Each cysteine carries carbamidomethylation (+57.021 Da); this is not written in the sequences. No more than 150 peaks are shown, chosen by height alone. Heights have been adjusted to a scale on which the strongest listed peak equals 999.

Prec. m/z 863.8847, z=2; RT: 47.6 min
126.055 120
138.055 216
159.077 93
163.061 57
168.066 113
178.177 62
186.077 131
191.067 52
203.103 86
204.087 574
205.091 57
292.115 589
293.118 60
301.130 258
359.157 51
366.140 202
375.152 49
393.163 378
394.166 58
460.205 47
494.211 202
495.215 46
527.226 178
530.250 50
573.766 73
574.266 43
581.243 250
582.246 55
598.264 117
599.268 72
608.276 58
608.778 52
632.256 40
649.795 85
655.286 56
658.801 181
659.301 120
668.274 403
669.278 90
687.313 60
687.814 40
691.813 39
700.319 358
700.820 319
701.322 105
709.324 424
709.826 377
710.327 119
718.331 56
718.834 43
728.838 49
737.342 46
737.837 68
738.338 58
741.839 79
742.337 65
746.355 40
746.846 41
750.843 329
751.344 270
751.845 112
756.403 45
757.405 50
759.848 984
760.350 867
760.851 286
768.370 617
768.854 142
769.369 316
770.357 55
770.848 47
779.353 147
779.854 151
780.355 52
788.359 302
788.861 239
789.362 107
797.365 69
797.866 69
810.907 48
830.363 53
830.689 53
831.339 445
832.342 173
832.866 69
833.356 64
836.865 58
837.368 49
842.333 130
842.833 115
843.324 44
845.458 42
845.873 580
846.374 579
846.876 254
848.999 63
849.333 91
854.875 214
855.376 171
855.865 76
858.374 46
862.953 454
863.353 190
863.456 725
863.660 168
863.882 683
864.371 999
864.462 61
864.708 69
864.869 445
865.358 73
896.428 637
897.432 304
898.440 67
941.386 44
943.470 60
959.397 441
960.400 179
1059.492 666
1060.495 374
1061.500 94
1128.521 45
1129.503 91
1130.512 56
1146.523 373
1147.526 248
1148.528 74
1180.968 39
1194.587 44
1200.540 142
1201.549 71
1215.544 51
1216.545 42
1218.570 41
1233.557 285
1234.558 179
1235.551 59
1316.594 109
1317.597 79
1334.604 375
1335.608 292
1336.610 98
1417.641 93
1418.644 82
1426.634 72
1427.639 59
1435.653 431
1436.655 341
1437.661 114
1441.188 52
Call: HYPEAGIQYSSTTTGD (prob. 99%)
Modified residues: none | Mass error: +3.8 ppm | Backbone bonds with an ion: 13 of 15 | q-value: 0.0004 | Source protein: NADH dehydrogenase [ubiquinone] 1 alpha subcomplex subunit 10, mitochondrial (Ndufa10, Q99LC3) | Protein positions: 85-100 | Organism: Mus musculus | Precursor neutral mass: 1725.755 Da | Residues the ladder does not order: H1-Y2, P3-E4
Ion assignments: y2+ at 191.067, y3+ at 292.115, y4+ at 393.163, y5+ at 494.211, y6+ at 581.243, y7+ at 668.274, y8+ at 831.339, y9+ at 959.397, y11+ at 1129.503, y12+ at 1200.540, y14+ at 1426.634, b2+ at 301.130, b4+ at 527.226, b5+ at 598.264, b6+ at 655.286, b7+ at 768.370, b8+ at 896.428, b9+ at 1059.492, b9++ at 530.250, b10+ at 1146.523, b10++ at 573.766, b11+ at 1233.557, b12+ at 1334.604, b13+ at 1435.653, b13++ at 718.331, b14++ at 768.854, b15++ at 797.365, y4-H2O+ at 375.152, y9-H2O+ at 941.386, b10-H2O+ at 1128.521, b11-H2O+ at 1215.544, b11-H2O++ at 608.276, b12-H2O+ at 1316.594, b12-H2O++ at 658.801, b13-H2O+ at 1417.641, b13-H2O++ at 709.324, b14-H2O++ at 759.848, b15-H2O++ at 788.359, prec-H2O++ at 854.875, prec++ at 863.882, int. TG at 159.077, int. TT at 203.103, y3+ isotope at 293.118, y4+ isotope at 394.166, y5+ isotope at 495.215, b10++ isotope at 574.266, y6+ isotope at 582.246, b5+ isotope at 599.268, b11-H2O++ isotope at 608.778, b12-H2O++ isotope at 659.301, y7+ isotope at 669.278, b13-H2O++ isotope at 709.826, b13-H2O++ 2nd isotope at 710.327, b13++ isotope at 718.834, b14-H2O++ isotope at 760.350, b14-H2O++ 2nd isotope at 760.851, b7+ isotope at 769.369, b15-H2O++ isotope at 788.861, b15-H2O++ 2nd isotope at 789.362, b15++ isotope at 797.866, y8+ isotope at 832.342, prec-H2O++ isotope at 855.376, b8+ isotope at 897.432, b8+ 2nd isotope at 898.440, y9+ isotope at 960.400, b9+ isotope at 1060.495, b9+ 2nd isotope at 1061.500, y11+ isotope at 1130.512, b10+ isotope at 1147.526, b10+ 2nd isotope at 1148.528, y12+ isotope at 1201.549, b11-H2O+ isotope at 1216.545, b11+ isotope at 1234.558, b12-H2O+ isotope at 1317.597, b12+ isotope at 1335.608, b12+ 2nd isotope at 1336.610, b13-H2O+ isotope at 1418.644, y14+ isotope at 1427.639, b13+ isotope at 1436.655, b13+ 2nd isotope at 1437.661

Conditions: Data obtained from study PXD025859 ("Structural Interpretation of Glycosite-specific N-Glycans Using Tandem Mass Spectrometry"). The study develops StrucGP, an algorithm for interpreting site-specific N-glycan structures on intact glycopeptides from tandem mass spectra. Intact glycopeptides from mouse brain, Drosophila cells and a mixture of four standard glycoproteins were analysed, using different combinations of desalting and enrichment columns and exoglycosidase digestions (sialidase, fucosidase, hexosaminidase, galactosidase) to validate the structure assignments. Proteins reduced (DTT), alkylated (iodoacetamide), trypsin digested twice, desalted on C18/HLB; intact glycopeptides enriched by Oasis MAX and/or ZIC-HILIC in different orders; some treated with exoglycosidases; LC-MS/MS on Orbitrap Fusion Lumos with stepped collision energy. The sample: organism: Mus musculus; material: brain; treatment: sialidase. Protein cleavage by trypsin. Instrument used: Orbitrap Fusion Lumos. Fragmentation used: HCD.